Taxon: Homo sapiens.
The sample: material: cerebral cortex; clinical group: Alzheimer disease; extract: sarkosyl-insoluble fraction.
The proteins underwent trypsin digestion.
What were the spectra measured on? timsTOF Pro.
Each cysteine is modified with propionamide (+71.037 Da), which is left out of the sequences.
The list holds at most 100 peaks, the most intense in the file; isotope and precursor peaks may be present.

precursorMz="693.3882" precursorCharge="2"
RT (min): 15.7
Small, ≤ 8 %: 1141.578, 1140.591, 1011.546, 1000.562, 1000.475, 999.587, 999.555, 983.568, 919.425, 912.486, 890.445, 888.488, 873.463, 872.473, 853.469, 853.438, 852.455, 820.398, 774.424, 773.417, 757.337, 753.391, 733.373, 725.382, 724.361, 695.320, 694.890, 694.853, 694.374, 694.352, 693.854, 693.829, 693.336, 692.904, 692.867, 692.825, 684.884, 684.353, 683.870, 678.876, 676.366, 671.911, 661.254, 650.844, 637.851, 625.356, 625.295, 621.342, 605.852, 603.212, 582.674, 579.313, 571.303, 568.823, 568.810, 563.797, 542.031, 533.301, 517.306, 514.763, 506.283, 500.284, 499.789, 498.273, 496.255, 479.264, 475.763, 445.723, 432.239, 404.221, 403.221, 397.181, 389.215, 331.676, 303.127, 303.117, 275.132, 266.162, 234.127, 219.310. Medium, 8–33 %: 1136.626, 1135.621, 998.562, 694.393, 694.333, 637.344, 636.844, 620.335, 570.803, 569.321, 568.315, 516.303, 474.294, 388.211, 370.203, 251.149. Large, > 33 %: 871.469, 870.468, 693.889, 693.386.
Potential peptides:
  IHHKPGGGQVEVK [near certain]
Theoretical neutral mass: 1384.7575 Da; Precursor error: +3.1 ppm; Backbone bonds with an ion: 9 of 12; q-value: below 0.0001; Protein: Microtubule-associated protein tau (MAPT, P10636); Protein positions: 645-657; Precursor neutral mass: 1384.762 Da; Termini: one end was not made by the enzyme; Order not fixed by the main ion series: G6-Q9
Peak assignments:
* 474.294 = y4
* 773.417 = y8
* 870.468 = y9 +P
* 998.562 = y10 +K
* 499.789 = y10²⁺
* 1135.621 = y11 +H
* 568.315 = y11²⁺
* 636.844 = y12²⁺ +H
* 251.149 = b2 +IH
* 388.211 = b3 +H
* 516.303 = b4 +K
* 912.486 = b9
* 1011.546 = b10 +V
* 506.283 = b10²⁺
* 1140.591 = b11 +E
* 570.803 = b11²⁺
* 620.335 = b12²⁺ +V
* 852.455 = y9-H2O
* 853.438 = y9-NH3
* 370.203 = b3-H2O
* 684.884 = prec-NH3²⁺
* 693.386 = prec²⁺
* 266.162 = internal HK
* 397.181 = internal PGGGQ
* 403.221 = internal HHK
* 496.255 = internal PGGGQV
* 389.215 = b3 isotope
* 404.221 = internal HHK isotope
* 517.306 = b4 isotope
* 571.303 = b11²⁺ isotope
* 637.344 = y12²⁺ isotope
* 637.851 = y12²⁺ 2nd isotope
* 693.889 = prec²⁺ isotope
* 774.424 = y8 isotope
* 871.469 = y9 isotope
* 872.473 = y9 2nd isotope
* 1136.626 = y11 isotope